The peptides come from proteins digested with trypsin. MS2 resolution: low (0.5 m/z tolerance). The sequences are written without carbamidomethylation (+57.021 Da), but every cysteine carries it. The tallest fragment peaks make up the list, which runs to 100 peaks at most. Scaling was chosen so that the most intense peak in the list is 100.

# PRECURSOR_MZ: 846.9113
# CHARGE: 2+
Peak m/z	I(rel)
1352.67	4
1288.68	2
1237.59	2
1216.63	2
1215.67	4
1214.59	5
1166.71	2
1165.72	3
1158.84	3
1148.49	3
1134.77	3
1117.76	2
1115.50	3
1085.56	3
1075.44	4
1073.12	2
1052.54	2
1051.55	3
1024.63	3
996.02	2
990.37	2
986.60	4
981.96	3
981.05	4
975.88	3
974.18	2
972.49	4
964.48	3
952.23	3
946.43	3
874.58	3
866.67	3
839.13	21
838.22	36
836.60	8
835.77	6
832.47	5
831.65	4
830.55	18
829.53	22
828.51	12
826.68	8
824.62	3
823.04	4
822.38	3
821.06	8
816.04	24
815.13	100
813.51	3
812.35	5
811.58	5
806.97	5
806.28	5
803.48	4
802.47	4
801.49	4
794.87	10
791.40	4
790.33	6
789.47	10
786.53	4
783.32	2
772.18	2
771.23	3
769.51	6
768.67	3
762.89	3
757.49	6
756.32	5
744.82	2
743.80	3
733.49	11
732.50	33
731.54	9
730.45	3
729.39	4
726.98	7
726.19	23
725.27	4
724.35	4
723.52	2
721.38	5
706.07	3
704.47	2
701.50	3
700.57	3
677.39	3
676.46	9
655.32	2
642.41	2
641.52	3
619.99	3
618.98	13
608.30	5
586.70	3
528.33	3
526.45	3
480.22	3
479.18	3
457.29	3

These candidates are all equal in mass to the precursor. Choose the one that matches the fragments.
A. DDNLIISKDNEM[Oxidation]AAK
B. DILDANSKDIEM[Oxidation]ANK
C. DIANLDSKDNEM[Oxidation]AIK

Answer: B, DILDANSKDIEM[Oxidation]ANK. b and y ion matches: 3 for A, 19 for B and 13 for C.

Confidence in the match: near certain
Fragment ions: b4 (457.29) | y4 (479.18) | b5 (528.33) | y5 (608.30) | y11^2+ (618.98) | y12^2+ (676.46) | y6 (721.38) | b7 (729.39) | y14^2+ (789.47) | a8 (829.53) | y7 (836.60) | p-H2O^2+ (838.22) | y8-H2O (946.43) | y8 (964.48) | b9 (972.49) | y9 (1051.55) | y9 13C (1052.54) | b10 (1085.56) | b11 (1214.59) | b11 13C (1215.67)